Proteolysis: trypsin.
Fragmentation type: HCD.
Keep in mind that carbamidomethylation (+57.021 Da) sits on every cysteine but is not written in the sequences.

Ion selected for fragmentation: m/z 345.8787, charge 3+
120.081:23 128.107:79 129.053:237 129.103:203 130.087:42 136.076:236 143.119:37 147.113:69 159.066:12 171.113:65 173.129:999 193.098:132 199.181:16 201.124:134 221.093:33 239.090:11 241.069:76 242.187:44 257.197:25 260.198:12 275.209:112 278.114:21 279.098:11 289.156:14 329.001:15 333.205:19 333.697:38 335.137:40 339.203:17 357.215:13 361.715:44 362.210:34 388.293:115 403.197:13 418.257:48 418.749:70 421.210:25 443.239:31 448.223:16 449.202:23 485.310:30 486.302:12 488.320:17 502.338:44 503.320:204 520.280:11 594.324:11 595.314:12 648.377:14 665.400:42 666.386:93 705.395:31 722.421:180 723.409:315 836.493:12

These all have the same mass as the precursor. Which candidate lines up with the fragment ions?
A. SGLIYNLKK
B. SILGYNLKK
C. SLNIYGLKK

It's B: SILGYNLKK.

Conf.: firm
Peaks accounted for:
129.103	y1-H2O
130.087	y1-NH3
136.076	Imm-Y
143.119	int LG-CO
147.113	y1
171.113	int LG
173.129	a2
193.098	int GY-CO
201.124	b2
221.093	int GY
242.187	int LK
257.197	y2-H2O
275.209	y2
278.114	int YN
333.205	y5^2
335.137	int GYN
361.715	y6^2
388.293	y3
418.257	y7^2
448.223	int LGYN
485.310	y4-NH3
502.338	y4
648.377	y5-NH3
665.400	y5
705.395	y6-NH3
722.421	y6